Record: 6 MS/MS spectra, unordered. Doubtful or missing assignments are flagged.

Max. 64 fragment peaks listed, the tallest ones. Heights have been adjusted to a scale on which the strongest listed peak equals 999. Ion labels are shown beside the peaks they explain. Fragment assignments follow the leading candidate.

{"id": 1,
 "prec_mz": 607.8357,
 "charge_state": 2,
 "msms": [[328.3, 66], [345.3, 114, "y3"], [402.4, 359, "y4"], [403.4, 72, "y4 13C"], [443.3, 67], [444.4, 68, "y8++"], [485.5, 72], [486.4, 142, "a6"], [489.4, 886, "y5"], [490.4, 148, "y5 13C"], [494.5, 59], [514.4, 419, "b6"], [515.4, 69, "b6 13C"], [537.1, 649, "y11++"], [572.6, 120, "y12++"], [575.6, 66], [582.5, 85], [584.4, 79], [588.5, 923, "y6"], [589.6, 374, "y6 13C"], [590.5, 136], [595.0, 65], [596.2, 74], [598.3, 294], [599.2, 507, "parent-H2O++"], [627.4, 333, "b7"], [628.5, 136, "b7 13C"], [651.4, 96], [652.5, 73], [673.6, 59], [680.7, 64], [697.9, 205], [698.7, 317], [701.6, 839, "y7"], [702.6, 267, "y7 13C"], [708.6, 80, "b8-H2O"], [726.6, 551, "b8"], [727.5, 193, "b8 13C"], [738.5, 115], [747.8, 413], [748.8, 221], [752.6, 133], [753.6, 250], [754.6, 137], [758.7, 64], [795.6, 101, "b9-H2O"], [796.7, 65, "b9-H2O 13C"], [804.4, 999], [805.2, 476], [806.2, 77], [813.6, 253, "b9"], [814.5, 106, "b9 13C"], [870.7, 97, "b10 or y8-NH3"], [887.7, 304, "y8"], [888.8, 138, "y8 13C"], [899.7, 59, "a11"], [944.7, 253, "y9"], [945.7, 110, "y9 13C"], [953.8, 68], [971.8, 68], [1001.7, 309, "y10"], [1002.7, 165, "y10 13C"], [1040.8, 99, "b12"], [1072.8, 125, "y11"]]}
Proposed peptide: AAAGGWLVSGGLR (prob. 0.99)

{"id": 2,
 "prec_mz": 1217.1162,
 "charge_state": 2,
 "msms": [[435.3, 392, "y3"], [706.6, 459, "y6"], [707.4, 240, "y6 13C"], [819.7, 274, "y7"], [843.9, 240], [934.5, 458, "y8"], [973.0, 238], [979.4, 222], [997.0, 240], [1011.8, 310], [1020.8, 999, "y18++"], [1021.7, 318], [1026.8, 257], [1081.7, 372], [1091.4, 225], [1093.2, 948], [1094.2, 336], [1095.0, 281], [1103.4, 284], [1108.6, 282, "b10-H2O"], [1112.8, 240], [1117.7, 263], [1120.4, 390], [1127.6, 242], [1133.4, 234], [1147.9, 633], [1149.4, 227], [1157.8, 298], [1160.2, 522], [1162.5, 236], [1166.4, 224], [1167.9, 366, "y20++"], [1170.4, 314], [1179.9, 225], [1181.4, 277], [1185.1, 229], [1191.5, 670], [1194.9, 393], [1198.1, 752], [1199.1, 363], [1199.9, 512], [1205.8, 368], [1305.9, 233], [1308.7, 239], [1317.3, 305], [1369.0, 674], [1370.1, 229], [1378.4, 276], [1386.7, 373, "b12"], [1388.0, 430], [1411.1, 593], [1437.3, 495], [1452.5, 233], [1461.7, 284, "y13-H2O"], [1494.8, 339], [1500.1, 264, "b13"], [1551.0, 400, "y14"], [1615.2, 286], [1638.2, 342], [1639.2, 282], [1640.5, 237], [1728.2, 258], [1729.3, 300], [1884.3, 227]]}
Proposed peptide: VFFPYTQAATM[Oxidation]LLDLGVDPYR (prob. 0.99)

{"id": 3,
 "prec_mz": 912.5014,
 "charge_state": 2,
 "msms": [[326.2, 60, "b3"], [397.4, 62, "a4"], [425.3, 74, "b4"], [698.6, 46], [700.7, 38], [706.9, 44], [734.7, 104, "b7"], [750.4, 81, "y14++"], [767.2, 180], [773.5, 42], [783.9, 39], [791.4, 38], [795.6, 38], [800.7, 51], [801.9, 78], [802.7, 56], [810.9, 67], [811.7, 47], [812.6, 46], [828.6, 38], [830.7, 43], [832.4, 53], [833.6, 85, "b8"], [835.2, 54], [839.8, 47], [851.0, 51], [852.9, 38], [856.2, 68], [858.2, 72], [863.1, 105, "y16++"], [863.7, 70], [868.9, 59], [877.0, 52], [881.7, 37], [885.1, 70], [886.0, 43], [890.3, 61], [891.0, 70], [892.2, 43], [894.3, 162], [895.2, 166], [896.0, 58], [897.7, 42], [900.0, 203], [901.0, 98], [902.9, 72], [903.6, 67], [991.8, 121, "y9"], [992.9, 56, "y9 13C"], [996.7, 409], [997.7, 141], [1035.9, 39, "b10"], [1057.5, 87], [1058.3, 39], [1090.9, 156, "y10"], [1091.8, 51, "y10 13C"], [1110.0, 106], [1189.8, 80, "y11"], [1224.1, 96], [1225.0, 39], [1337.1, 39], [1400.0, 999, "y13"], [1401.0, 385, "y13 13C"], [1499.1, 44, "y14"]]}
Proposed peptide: VPEVPLVVSDALESIEK (prob. 0.90)

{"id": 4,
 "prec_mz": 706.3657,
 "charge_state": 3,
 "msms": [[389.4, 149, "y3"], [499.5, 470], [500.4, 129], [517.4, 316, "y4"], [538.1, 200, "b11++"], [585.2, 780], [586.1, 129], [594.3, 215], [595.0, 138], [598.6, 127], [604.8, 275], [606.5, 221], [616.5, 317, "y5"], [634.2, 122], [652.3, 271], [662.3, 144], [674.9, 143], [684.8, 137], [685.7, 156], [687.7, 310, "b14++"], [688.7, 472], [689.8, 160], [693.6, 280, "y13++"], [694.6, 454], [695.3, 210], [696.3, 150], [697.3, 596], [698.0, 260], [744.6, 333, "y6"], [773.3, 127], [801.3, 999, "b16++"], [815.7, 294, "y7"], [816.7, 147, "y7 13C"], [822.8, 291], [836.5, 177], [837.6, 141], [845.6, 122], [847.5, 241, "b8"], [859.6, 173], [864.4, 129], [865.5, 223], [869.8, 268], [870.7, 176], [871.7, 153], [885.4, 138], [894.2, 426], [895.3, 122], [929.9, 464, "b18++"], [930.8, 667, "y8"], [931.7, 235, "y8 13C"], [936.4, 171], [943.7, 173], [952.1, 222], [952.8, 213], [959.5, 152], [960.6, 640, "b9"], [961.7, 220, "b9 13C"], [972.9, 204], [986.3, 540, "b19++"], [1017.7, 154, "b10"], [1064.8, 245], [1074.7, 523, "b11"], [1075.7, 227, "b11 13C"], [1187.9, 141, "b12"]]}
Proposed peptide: APLESYADIGGLDAQVQEIK (prob. 0.99)

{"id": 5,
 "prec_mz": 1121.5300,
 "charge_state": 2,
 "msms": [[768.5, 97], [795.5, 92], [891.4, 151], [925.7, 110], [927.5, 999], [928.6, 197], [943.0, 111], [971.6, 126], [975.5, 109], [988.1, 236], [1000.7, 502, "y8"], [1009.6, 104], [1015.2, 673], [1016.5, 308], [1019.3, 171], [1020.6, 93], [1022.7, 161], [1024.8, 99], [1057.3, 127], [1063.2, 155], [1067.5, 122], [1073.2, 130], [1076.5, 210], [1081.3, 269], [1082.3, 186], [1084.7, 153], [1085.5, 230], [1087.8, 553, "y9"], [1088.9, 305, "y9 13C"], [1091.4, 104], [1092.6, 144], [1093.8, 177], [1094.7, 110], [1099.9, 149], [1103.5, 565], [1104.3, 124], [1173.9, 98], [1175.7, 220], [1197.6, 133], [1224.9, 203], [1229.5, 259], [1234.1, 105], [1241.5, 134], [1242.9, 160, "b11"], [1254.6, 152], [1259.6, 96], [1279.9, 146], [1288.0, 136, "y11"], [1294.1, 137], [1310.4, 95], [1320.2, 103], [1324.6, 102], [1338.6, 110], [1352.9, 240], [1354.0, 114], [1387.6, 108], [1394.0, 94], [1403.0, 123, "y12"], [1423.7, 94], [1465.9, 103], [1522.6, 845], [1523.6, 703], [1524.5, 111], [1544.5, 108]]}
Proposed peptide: VFMADFEDSLSPTWDNIVR (prob. 0.60); else something else (prob. 0.40)

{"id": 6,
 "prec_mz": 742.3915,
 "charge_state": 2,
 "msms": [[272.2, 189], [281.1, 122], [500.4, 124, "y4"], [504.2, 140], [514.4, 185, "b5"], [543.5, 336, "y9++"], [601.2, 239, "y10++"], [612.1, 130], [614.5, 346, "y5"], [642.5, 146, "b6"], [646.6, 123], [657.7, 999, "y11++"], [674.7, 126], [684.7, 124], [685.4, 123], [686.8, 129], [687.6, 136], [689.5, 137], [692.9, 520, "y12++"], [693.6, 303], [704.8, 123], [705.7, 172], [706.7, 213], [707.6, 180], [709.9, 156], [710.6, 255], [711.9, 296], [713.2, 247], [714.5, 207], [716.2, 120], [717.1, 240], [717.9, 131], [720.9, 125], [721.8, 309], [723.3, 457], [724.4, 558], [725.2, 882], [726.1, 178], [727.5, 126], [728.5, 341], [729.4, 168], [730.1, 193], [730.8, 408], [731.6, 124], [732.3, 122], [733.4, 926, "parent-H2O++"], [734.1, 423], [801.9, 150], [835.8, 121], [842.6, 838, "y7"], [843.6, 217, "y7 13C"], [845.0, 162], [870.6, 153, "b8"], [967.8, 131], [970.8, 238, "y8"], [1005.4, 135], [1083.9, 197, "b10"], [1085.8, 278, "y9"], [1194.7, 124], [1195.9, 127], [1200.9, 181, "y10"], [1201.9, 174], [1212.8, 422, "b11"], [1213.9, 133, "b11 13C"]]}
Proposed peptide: VALDDKVENVEPR (prob. 0.99)

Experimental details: The sample analysed here came from Selaginella moellendorffii. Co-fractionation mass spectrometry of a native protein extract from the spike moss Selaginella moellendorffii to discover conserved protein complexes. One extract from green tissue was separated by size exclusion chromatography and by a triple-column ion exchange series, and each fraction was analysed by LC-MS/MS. Protein cleavage by trypsin. Measured on Orbitrap Fusion Lumos. MS2 resolution: low (0.5 m/z tolerance).